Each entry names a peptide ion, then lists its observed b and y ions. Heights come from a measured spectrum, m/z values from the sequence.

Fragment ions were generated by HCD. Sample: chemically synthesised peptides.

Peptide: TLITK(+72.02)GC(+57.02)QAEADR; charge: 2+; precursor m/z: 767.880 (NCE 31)
175.119:257 y1
215.139:1000 b2
290.146:79 y2
328.223:121 b3
345.164:4 y6++
361.183:125 y3
429.271:98 b4
453.690:15 y8++
490.226:113 y4
553.748:11 y9++
561.263:154 y5
587.792:12 b10++
629.387:15 b5
660.814:2 y11++
680.824:31 b12++
686.408:17 b6
689.321:111 y6
717.356:2 y12++
906.373:178 y8
1174.577:2 b10
1320.621:4 y11
1360.641:2 b12

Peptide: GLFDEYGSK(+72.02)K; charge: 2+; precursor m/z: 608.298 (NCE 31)
147.113:375 y1
171.113:770 b2
318.181:119 b3
327.676:4 y5++
347.229:291 y2
433.208:70 b4
434.261:223 y3
449.711:15 y7++
491.282:953 y4
523.245:156 y8++
562.251:53 b5
579.787:2 y9++
654.346:878 y5
783.388:646 y6
869.368:5 b8
898.415:1000 y7
1045.484:782 y8
1069.484:13 b9

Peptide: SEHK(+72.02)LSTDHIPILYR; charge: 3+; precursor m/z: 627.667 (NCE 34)
175.119:95 y1
217.082:17 b2
331.205:59 y5++
334.174:6 b5++
338.182:49 y2
354.141:52 b3
451.266:60 y3
554.257:334 b4
564.350:27 y4
607.830:16 y10++
610.799:24 b10++
661.403:1000 y5
664.372:9 y11++
667.341:98 b5
754.373:98 b6
764.430:21 y12++
774.487:73 y6
832.960:14 y13++
855.421:8 b7
911.546:15 y7
970.448:231 b8
1026.573:7 y8
1107.506:47 b9
1214.653:12 y10
1220.591:9 b10
1327.737:6 y11

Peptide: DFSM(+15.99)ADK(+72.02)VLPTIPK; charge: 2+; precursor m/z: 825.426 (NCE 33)
147.113:183 y1
244.166:1000 y2
263.103:92 b2
350.135:92 b3
357.250:80 y3
458.297:41 y4
497.170:47 b4
555.350:684 y5
568.207:86 b5
668.434:232 y6
683.234:53 b6
767.503:123 y7
883.350:63 b7
967.619:82 y8
982.419:91 b8
1082.646:105 y9
1153.683:220 y10